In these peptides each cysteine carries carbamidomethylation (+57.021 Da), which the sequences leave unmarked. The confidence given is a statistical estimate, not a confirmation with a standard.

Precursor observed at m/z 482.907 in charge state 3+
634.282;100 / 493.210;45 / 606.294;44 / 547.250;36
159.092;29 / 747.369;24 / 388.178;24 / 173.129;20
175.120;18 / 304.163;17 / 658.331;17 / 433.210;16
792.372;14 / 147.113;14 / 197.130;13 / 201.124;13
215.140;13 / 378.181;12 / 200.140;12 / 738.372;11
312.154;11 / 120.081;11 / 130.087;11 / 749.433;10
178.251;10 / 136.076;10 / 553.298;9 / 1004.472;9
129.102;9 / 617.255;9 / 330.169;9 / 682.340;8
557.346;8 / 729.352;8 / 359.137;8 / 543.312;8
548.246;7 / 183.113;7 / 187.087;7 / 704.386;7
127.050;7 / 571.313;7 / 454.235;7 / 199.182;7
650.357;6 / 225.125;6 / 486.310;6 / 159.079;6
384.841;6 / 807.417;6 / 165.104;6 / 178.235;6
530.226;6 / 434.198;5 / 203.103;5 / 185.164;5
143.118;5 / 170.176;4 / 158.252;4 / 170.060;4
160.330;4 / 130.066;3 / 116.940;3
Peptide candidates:
* VTELGAELSNEER - almost certain
Elemental formula: C59H99N17O25; Bond coverage: 10 of 12; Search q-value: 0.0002; Protein match: 14-3-3-like protein 2 (ftt-2, Q20655); Organism: Caenorhabditis elegans; Measured neutral mass: 1445.699 Da; Stretches of unproven order: V1-T2, G5-A6
Peak assignments: 173.129 a2; 175.120 y1; 183.113 b2-H2O; 201.124 b2; 304.163 y2; 312.154 b3-H2O; 330.169 b3; 433.210 y3; 530.226 y4-NH3; 547.250 y4; 553.298 b6-H2O; 571.313 b6; 617.255 y5-NH3; 634.282 y5; 682.340 b7-H2O; 729.352 y6-H2O; 747.369 y6; 1004.472 y9

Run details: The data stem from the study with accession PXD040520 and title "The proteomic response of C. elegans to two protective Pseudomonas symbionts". The specimen is from Caenorhabditis elegans. Sample details: material: whole body; genotype: wild type; treatment: Escherichia coli OP50 (control); time: 12 h post L4 (young adult); medium: peptone-free medium plates. The protein sample was treated with trypsin for digestion. Instrument = Orbitrap Fusion Lumos; fragmentation = HCD.